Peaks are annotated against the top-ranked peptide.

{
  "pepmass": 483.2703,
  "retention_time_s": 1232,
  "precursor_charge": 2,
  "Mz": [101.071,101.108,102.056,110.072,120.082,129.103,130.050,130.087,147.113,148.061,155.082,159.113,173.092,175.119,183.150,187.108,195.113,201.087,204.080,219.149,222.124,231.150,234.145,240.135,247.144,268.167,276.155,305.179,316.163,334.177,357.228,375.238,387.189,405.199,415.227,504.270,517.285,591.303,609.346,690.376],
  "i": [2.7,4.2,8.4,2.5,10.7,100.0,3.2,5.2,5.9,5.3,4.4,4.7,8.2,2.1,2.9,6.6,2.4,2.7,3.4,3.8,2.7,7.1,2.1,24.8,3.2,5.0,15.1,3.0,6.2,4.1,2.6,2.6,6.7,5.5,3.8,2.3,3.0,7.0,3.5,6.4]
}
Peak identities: [(148.061, "y1"), (276.155, "y2"), (405.199, "y3"), (504.270, "y4"), (591.303, "y5"), (375.238, "b3"), (690.376, "b6"), (130.050, "y1-H2O"), (387.189, "y3-H2O"), (357.228, "b3-H2O"), (101.108, "a1"), (334.177, "internal-FVS"), (102.056, "immonium E"), (120.082, "immonium F")]
Assignment: KFVSVEKE, 0.99
Modifications: none
Molecular formula: C44H72N10O14
Calculated mass: 964.5229 Da
Mass error: +3.2 ppm
Explained intensity: 27%
Measured neutral mass: 964.526 Da
Order taken from the database: K1-V3

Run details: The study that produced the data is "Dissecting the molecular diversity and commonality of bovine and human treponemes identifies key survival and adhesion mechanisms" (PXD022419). Sample details: material: cell pellet. For digestion, trypsin was used. MS/MS acquired on Q Exactive.